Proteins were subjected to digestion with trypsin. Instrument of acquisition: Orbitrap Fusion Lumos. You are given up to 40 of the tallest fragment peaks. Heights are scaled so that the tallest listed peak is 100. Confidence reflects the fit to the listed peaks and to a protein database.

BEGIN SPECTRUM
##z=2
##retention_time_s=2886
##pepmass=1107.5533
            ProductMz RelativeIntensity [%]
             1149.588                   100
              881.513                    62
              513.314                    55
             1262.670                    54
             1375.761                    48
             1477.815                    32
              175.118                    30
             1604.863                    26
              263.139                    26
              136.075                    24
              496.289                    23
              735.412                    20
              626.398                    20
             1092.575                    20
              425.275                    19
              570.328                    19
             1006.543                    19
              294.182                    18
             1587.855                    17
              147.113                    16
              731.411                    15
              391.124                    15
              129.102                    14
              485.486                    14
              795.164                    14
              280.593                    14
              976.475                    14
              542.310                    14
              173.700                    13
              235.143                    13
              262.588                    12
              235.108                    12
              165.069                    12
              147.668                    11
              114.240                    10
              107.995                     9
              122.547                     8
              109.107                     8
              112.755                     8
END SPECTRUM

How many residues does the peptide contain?
The peptide is 19 residues long.

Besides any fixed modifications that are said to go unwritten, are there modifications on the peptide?
Yes, this peptide has oxidation on M5.

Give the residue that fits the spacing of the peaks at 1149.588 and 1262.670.
Gap of 113.082 observed, consistent with residue mass 113.084 for leucine or isoleucine (L/I).

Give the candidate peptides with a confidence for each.
VYAEM(+15.99)QTLLGSYSELPQLR (0.99)

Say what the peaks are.
imm. Y (136.075), y1+ (175.118), YA internal (235.108), a2+ (235.143), b2+ (263.139), y4-NH3+ (496.289), y4+ (513.314), y5+ (626.398), y9+ (1092.575), y10+ (1149.588), y11+ (1262.670), y12+ (1375.761), y14+ (1604.863)